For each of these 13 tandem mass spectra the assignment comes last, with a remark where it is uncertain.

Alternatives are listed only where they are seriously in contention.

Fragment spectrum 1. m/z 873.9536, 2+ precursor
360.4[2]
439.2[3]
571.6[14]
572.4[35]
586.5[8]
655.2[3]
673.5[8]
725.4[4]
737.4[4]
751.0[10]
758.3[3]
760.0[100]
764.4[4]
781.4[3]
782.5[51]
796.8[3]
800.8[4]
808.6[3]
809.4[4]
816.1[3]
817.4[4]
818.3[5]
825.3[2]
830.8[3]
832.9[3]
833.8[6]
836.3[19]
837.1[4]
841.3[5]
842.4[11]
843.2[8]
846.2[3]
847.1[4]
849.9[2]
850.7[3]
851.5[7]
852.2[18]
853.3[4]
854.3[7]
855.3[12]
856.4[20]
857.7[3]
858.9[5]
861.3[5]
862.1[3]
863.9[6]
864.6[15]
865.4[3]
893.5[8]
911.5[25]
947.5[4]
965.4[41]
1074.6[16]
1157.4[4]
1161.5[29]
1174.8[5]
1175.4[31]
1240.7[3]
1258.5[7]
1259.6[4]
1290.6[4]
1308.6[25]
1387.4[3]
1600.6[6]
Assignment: IDPIFSYEPLPDNVK
Chance of being right: 99%
Explained peaks: 360.4 [y3]; 439.2 [b4]; 572.4 [y5]; 586.5 [b5]; 673.5 [b6]; 751.0 [y13-H2O 2+]; 760.0 [y13 2+]; 764.4 [y7-H2O]; 782.5 [y7]; 817.4 [y14 2+]; 818.3 [b7-H2O]; 836.3 [b7]; 837.1 [b7 13C]; 893.5 [y8-H2O]; 911.5 [y8]; 947.5 [b8-H2O]; 965.4 [b8]; 1074.6 [y9]; 1161.5 [y10]; 1175.4 [b10]; 1290.6 [y11-H2O]; 1308.6 [y11]; 1600.6 [b14]

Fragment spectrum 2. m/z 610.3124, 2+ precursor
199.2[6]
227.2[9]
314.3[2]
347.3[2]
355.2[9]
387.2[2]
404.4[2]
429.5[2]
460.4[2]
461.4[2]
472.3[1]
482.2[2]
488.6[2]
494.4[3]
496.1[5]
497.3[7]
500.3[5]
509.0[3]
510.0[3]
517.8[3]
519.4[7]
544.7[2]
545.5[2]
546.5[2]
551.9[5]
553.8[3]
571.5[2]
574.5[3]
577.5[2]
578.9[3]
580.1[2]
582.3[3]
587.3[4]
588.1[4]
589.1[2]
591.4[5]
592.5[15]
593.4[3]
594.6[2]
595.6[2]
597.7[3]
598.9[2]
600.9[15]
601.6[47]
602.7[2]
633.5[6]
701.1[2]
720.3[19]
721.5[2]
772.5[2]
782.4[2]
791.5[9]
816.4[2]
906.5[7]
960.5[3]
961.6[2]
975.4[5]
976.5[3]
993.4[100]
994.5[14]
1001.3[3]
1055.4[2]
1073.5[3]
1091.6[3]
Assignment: IISDASNN(deam)GSIK
Chance of being right: 98%
Explained peaks: 199.2 [a2]; 227.2 [b2]; 314.3 [b3]; 347.3 [y3]; 404.4 [y4]; 497.3 [y10 2+]; 500.3 [b5]; 519.4 [y5]; 553.8 [y11 2+]; 587.3 [b6]; 601.6 [precursor-H2O 2+]; 633.5 [y6]; 720.3 [y7]; 721.5 [y7 13C]; 791.5 [y8]; 816.4 [b8]; 906.5 [y9]; 960.5 [b10]; 961.6 [b10 13C]; 975.4 [y10-H2O]; 993.4 [y10]; 994.5 [y10 13C]; 1073.5 [b11]

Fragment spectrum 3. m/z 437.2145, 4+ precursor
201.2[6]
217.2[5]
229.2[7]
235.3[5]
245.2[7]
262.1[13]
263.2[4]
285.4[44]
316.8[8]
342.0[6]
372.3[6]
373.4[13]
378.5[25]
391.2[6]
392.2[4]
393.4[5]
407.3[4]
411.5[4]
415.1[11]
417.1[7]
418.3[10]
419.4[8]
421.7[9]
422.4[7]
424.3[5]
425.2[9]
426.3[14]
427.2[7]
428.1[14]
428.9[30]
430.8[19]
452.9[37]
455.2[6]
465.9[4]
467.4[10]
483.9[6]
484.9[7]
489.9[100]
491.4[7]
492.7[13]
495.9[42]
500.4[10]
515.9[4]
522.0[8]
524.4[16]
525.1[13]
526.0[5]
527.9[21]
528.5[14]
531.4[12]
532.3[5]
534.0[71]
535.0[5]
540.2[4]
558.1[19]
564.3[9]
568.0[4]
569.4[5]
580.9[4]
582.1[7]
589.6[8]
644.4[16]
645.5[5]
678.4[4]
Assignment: FNELKDEN(deam)GEFKFK
Chance of being right: 90%
Explained peaks: 262.1 [b2]; 285.4 [y4 2+]; 316.8 [b5 2+]; 378.5 [y6 2+]; 391.2 [b3]; 415.1 [y10 3+]; 422.4 [y3]; 452.9 [y11 3+]; 495.9 [y12 3+ or b8 2+]; 500.4 [y8 2+]; 525.1 [b9 2+]; 534.0 [y13 3+ or b13 3+]; 558.1 [y9 2+]; 569.4 [y4]

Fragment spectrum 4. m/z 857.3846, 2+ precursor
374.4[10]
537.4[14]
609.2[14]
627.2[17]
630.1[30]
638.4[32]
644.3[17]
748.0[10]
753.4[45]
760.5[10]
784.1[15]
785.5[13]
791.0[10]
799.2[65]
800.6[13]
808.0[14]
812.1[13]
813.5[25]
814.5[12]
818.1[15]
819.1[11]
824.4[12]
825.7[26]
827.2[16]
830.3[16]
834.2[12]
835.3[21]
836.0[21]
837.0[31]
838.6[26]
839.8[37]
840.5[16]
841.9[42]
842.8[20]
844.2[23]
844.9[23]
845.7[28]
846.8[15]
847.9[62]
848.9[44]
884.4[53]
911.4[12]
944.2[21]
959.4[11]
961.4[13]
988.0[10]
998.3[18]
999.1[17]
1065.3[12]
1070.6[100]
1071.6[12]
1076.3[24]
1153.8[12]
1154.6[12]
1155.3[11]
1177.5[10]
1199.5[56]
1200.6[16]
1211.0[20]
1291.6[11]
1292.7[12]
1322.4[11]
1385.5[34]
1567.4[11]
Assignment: VNN(deam)WEWMDTYLNK
Chance of being right: 55%
Close rivals: VN(deam)NWEWMDTYLNK, probability 45%
The doubt is over which residue is modified.
Explained peaks, assuming the first: 374.4 [y3]; 537.4 [y4]; 627.2 [b5-NH3]; 638.4 [y5]; 644.3 [b5]; 753.4 [y6]; 808.0 [y12 2+]; 830.3 [b6]; 884.4 [y7]; 961.4 [b7]; 1070.6 [y8]; 1071.6 [y8 13C]; 1076.3 [b8]; 1177.5 [b9]; 1199.5 [y9]; 1200.6 [y9 13C]; 1322.4 [b10-H2O]; 1385.5 [y10]

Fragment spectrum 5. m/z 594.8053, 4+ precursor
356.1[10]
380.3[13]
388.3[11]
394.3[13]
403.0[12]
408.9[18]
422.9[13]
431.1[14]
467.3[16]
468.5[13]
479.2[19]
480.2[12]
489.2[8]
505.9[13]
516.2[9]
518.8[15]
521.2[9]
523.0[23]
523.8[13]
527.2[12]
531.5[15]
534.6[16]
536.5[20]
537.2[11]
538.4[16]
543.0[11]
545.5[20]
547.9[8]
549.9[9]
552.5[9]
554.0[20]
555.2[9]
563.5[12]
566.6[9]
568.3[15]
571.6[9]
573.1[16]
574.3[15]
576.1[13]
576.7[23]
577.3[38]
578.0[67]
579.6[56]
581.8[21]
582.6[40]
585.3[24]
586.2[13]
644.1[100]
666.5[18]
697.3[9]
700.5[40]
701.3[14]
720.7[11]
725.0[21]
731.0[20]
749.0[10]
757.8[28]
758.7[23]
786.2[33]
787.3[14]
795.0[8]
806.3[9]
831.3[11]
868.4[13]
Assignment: LHLYNYGDIELSDHFLVQAK via the M+1 peak
Chance of being right: 35%
Close rivals: LHLYN(deam)YGDIELSDHFLVQAK, probability 20%
Either deamidation, or the instrument picked a heavier isotope.
Explained peaks, assuming the first: 527.2 [b4]; 545.5 [b9 2+]; 579.6 [y10 2+]; 644.1 [y11 2+]; 666.5 [b11 2+]; 700.5 [y12 2+]; 786.2 [y14 2+]

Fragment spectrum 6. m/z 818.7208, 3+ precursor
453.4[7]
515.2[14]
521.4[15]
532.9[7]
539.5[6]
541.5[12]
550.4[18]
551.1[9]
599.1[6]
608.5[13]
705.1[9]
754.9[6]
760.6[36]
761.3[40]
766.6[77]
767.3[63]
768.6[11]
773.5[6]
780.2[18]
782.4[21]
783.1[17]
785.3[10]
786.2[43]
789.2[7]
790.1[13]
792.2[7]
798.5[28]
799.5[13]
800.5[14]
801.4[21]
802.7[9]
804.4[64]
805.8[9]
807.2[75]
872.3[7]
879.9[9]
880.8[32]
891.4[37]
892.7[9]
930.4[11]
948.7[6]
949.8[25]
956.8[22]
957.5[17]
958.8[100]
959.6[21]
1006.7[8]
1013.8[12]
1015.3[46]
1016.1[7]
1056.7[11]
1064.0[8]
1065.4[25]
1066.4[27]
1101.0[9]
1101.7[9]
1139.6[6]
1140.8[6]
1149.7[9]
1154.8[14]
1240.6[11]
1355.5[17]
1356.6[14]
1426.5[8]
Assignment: VGPATLGVYTSGDDAHSTNVNASAK, carrying a sodium ion in place of a proton (+21.982 Da) at an undetermined site
Chance of being right: 90%
Explained peaks: 521.4 [b6-H2O]; 532.9 [y16 3+]; 539.5 [b6]; 550.4 [y11 2+]; 705.1 [y14 2+ or b15-H2O 2+]; 773.5 [b16-H2O 2+]; 782.4 [b16 2+]; 804.4 [y8]; 880.8 [y17 2+]; 891.4 [y9]; 930.4 [y18 2+]; 958.8 [y19 2+]; 1015.3 [y20 2+]; 1056.7 [y21-H2O 2+]; 1065.4 [y21 2+]; 1101.0 [y22 2+]; 1149.7 [y23 2+]; 1154.8 [b24 2+]; 1240.6 [b13]; 1355.5 [b14]; 1356.6 [b14 13C]; 1426.5 [b15]

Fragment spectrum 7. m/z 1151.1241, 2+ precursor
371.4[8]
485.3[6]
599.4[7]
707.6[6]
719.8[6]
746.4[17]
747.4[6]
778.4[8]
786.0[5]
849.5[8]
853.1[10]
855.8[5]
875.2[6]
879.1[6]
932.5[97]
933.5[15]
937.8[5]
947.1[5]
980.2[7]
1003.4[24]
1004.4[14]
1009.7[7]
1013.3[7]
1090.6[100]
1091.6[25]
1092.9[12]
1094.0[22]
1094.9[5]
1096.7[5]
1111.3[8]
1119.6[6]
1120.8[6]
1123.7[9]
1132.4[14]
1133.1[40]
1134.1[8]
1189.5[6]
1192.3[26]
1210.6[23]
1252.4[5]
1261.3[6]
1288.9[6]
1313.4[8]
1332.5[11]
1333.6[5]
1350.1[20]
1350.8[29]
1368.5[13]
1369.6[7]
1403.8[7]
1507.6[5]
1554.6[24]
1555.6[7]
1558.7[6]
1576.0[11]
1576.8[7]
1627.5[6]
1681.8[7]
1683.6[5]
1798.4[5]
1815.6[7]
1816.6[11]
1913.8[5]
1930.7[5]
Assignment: VGIAVATIATDVVSAGEFNNPVR via the M+1 peak
Chance of being right: 99%
Explained peaks: 485.3 [y4]; 599.4 [y5]; 746.4 [y6]; 747.4 [y6 13C]; 778.4 [b9-H2O]; 875.2 [y7]; 932.5 [y8]; 933.5 [y8 13C]; 1003.4 [y9]; 1004.4 [y9 13C]; 1090.6 [y10]; 1091.6 [y10 13C]; 1189.5 [y11]; 1210.6 [b13]; 1350.8 [b15-H2O]; 1368.5 [b15]; 1369.6 [b15 13C]; 1403.8 [y13]; 1554.6 [b17]; 1555.6 [b17 13C]; 1558.7 [y15-NH3]; 1576.0 [y15]; 1576.8 [y15 13C]

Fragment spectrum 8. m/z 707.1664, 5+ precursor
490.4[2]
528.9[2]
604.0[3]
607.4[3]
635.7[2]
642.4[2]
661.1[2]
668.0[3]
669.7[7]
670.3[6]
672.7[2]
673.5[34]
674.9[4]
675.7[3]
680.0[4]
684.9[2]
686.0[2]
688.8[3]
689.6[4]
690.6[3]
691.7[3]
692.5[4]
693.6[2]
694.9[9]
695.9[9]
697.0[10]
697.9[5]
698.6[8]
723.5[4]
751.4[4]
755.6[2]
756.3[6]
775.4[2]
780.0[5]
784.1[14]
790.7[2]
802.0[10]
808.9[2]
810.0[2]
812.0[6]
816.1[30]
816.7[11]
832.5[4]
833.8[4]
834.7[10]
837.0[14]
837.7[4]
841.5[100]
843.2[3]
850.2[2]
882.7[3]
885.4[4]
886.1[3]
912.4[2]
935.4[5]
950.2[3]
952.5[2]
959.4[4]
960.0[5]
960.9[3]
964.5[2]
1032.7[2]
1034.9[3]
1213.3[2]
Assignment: GITGALELHLDKTNDAIADDEKNNTTLIHVN(deam)GK
Chance of being right: 45%
Close rivals: GITGALELHLDKTNDAIADDEKN(deam)NTTLIHVNGK, probability 5%; GITGALELHLDKTNDAIADDEKNN(deam)TTLIHVNGK, probability 5%
The doubt is over which residue is modified.
Explained peaks, assuming the first: 642.4 [b7]; 755.6 [b8]

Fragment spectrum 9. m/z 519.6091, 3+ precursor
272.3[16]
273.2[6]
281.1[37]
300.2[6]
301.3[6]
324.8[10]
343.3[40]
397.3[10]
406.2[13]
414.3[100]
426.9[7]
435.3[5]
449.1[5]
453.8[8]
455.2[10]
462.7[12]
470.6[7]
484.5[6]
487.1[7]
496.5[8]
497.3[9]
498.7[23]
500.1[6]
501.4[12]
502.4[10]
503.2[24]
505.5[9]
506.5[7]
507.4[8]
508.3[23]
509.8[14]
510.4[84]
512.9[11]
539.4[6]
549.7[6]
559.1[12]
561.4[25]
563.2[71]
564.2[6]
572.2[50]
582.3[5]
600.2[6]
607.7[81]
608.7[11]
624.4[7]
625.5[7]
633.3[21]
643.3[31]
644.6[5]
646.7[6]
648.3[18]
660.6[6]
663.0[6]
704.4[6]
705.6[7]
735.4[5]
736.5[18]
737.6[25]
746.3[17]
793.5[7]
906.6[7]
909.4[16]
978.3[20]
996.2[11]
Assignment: YQDLILYSFAAPR
Chance of being right: 99%
Explained peaks: 272.3 [y2]; 281.1 [y5 2+]; 324.8 [y6 2+]; 343.3 [y3]; 397.3 [y7-H2O 2+ or y4-NH3]; 406.2 [y7 2+]; 414.3 [y4]; 453.8 [y8-H2O 2+]; 455.2 [b7 2+]; 462.7 [y8 2+]; 498.7 [b8 2+]; 503.2 [b4-NH3]; 510.4 [y9-H2O 2+]; 561.4 [y5]; 563.2 [b9-H2O 2+]; 572.2 [b9 2+]; 607.7 [b10 2+]; 633.3 [b5 or y11 2+]; 643.3 [b11 2+]; 648.3 [y6]; 746.3 [b6]; 909.4 [b7]

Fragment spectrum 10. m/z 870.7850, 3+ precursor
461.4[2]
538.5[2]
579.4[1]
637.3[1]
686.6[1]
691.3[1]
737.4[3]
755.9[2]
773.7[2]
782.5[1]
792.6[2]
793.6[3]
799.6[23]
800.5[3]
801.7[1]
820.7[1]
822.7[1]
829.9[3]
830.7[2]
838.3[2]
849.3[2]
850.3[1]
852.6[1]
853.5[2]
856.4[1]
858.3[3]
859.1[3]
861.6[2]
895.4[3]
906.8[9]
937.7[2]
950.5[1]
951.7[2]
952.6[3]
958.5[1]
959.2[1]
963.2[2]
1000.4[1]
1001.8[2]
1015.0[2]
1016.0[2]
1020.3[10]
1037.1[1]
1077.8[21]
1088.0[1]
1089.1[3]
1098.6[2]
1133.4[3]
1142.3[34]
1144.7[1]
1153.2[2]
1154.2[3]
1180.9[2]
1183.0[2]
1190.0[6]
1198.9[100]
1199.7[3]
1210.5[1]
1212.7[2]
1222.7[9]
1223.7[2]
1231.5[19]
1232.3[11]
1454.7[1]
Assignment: unassigned

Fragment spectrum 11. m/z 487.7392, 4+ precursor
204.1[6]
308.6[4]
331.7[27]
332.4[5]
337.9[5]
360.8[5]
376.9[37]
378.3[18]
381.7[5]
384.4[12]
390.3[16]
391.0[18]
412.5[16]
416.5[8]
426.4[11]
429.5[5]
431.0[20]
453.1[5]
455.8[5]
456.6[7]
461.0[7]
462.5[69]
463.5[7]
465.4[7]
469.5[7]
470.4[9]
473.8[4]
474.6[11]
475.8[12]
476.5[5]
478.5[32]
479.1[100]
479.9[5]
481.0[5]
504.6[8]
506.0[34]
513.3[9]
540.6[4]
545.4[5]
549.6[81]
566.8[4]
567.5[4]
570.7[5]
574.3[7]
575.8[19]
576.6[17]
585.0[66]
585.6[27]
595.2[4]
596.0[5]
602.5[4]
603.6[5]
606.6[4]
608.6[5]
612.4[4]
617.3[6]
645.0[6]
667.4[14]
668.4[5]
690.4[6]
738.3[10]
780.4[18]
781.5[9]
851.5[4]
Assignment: LPHFDGIASSPSWHPN(deam)GK
Chance of being right: 70%
Explained peaks: 204.1 [y2]; 390.3 [y11 3+]; 391.0 [b7 2+]; 426.4 [b8 2+]; 462.5 [y8 2+]; 506.0 [y9 2+]; 513.3 [b10 2+]; 549.6 [y10 2+]; 575.8 [y11-H2O 2+]; 585.0 [y11 2+]; 667.4 [b6]; 668.4 [b6 13C]; 780.4 [b7]; 781.5 [b7 13C]; 851.5 [b8]

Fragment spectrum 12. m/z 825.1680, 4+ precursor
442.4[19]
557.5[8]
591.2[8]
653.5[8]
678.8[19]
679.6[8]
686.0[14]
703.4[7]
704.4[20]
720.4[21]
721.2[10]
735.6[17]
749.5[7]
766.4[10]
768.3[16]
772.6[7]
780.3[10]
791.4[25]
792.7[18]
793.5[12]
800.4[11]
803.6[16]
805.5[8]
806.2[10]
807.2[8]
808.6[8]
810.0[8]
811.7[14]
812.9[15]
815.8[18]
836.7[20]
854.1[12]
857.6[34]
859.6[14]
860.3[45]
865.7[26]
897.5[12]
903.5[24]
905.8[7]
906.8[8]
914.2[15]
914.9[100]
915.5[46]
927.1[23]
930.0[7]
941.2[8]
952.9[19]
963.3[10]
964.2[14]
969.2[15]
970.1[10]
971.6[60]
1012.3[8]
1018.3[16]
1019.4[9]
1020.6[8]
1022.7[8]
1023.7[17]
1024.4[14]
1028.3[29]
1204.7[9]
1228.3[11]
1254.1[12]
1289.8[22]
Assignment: IDYQALKPWQLIDNNN(deam)ITHEVAYDPLGR
Chance of being right: 65%
Close rivals: IDYQALKPWQLIDNN(deam)NITHEVAYDPLGR, probability 20%; IDYQALKPWQLIDN(deam)NNITHEVAYDPLGR, probability 5%
The doubt is over which residue is modified.
Explained peaks, assuming the first: 442.4 [y4]; 557.5 [y5]; 591.2 [b5]; 678.8 [b11 2+]; 686.0 [y18 3+ or y12 2+]; 703.4 [y6-NH3]; 704.4 [b6]; 720.4 [y6]; 721.2 [y6 13C]; 735.6 [b12 2+]; 791.4 [y7]; 800.4 [y14 2+]; 836.7 [b21 3+]; 857.6 [y15 2+]; 860.3 [b22 3+]; 865.7 [y22 3+]; 903.5 [y23 3+]; 914.9 [y16 2+]; 927.1 [y24 3+]; 971.6 [y17 2+]; 1012.3 [b17-H2O 2+]; 1028.3 [y18 2+]; 1204.7 [b20 2+]; 1254.1 [b21 2+]; 1289.8 [b22 2+]

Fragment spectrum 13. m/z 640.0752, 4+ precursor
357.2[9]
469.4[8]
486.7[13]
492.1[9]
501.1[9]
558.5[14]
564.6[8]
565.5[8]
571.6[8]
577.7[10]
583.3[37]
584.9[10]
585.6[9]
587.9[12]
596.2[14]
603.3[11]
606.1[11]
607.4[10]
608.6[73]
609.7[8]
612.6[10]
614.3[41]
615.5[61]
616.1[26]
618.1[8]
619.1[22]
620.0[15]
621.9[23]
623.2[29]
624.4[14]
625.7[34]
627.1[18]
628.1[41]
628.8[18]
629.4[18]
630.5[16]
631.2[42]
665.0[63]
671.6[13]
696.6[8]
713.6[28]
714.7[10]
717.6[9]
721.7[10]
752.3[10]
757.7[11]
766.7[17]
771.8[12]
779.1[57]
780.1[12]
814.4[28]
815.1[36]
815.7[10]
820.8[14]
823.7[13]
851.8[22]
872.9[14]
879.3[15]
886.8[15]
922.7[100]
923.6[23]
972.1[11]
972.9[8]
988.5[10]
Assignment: VAKDTVVSEADLLSFYEEEKQR via the M+1 peak
Chance of being right: 70%
Close rivals: VAKDTVVSEADLLSFYEEEKQ(deam)R, probability 15%
Either deamidation, or the instrument picked a heavier isotope.
Explained peaks, assuming the first: 558.5 [b11 2+]; 608.6 [y9 2+]; 614.3 [b6]; 665.0 [y10 2+]; 671.6 [b13 2+]; 721.7 [y11 2+]; 779.1 [y12 2+]; 814.4 [y13 2+]; 922.7 [y15 2+]; 972.1 [y16 2+]

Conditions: The study's record names Bathymodiolus thermophilus and Bathymodiolus azoricus. Digestion was done with trypsin. Fragment masses are of low resolution, good to about 0.5 m/z.